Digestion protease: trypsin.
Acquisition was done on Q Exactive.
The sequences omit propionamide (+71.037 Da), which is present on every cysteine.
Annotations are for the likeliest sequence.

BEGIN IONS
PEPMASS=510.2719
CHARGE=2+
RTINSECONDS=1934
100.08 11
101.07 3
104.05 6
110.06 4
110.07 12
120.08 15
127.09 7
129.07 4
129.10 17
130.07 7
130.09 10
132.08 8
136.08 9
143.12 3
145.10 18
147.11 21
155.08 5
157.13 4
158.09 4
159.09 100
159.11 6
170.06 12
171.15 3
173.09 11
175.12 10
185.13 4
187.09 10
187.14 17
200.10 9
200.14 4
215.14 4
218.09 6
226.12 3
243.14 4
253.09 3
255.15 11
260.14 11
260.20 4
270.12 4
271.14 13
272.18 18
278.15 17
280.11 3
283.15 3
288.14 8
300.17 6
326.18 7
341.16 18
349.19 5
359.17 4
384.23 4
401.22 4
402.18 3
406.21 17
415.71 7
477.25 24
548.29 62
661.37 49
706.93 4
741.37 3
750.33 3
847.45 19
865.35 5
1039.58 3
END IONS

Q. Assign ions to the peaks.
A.
- y1, 147.11
- y2, 278.15
- y3, 349.19
- y4, 406.21
- y5, 477.25
- y6, 548.29
- y7, 661.37
- y8, 847.45
- b2, 173.09
- b3, 359.17
- y1-H2O, 129.10
- y1-NH3, 130.09
- y2-H2O, 260.14
- y8-NH3 2+, 415.71
- b2-H2O, 155.08
- b3-H2O, 341.16
- a2, 145.10
- internal AG-CO, 101.07
- internal AG, 129.07
- internal LA-CO, 157.13
- internal LA, 185.13
- internal AAG, 200.10
- internal TW-H2O, 270.12
- internal AAGA, 271.14
- internal WL-CO, 272.18
- internal TW, 288.14
- internal WL, 300.17
- internal TWL, 401.22
- imm M, 104.05
- imm W, 159.09

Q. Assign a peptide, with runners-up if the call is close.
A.
1. ATWLAAGAMK 99%

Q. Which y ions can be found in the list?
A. y1, y2, y3, y4, y5, y6, y7 and y8.

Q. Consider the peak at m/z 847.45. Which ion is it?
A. The ion observed at m/z 847.45 is y8. It represents the last 8 residues (WLAAGAMK), charge 1+.

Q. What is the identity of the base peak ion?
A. m/z 159.09 is due to imm W, that is, the immonium ion of tryptophan.

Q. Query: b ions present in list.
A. b2 and b3.